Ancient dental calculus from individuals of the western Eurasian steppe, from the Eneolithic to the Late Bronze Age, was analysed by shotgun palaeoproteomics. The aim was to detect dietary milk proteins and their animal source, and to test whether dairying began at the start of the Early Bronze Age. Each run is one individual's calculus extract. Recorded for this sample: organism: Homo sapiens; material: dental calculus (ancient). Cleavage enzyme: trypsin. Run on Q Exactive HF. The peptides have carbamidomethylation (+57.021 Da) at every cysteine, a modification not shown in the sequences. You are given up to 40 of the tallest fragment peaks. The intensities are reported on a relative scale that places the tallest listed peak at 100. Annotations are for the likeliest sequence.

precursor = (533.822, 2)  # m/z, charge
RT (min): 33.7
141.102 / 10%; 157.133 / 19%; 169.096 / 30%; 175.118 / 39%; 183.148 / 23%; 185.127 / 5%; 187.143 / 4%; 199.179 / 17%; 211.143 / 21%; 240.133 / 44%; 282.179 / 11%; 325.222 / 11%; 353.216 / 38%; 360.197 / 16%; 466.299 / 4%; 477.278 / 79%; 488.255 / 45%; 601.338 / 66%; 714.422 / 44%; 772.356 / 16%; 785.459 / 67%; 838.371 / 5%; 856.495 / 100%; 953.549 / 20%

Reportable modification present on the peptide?
No reportable modification.

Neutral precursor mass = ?
Mass (neutral) 1065.629 Da, computed as (m/z − 1.00728) × 2.

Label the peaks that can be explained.
internal-PA-CO 141.102, internal-AL-CO 157.133, internal-PA 169.096, y(1) 175.118, a(2) 183.148, internal-AL 185.127, b(2) 211.143, internal-PAA 240.133, b(3) 282.179, a(4) 325.222, b(4) 353.216, y(3) 360.197, b(5) 466.299, y(9)++ 477.278, y(4) 488.255, y(5) 601.338, y(6) 714.422, y(7) 785.459, y(8) 856.495, y(9) 953.549

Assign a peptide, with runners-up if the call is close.
#1 LPAALIQGQR 99%

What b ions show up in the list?
b2, b3, b4 and b5.

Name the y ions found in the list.
y1, y3, y4, y5, y6, y7, y8 and y9.